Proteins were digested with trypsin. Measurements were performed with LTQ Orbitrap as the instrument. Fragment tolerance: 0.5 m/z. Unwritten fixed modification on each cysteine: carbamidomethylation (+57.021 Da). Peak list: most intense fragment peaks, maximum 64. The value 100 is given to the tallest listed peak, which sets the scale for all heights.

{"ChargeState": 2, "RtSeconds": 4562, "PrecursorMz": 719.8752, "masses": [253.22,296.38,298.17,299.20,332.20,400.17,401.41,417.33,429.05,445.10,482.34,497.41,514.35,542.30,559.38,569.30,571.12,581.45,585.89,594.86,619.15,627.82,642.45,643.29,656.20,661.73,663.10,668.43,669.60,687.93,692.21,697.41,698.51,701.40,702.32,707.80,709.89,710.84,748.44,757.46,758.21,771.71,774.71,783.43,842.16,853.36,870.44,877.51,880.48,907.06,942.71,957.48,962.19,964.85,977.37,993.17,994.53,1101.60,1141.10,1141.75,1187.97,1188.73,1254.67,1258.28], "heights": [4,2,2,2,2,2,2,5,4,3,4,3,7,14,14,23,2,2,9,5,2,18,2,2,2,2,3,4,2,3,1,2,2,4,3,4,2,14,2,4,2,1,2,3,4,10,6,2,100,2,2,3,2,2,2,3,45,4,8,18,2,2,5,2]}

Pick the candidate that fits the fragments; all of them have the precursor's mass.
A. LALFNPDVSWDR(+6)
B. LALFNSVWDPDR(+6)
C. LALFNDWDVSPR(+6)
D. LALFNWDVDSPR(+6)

Select A (LALFNPDVSWDR(+6)). Ion matches (b and y): 21 for A, 13 for B, 12 for C and 12 for D.

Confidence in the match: 0.99
What each peak is: 482.34 [y3], 569.30 [y4], 668.43 [y5], 783.43 [y6], 880.48 [y7], 994.53 [y8], 1141.75 [y9], 1254.67 [y10], 627.82 [y10++], 559.38 [b5], 870.44 [b8], 957.48 [b9], 542.30 [b5-NH3], 853.36 [b8-NH3], 417.33 [a4], 710.84 [parent-H2O++], 669.60 [y5 iso1]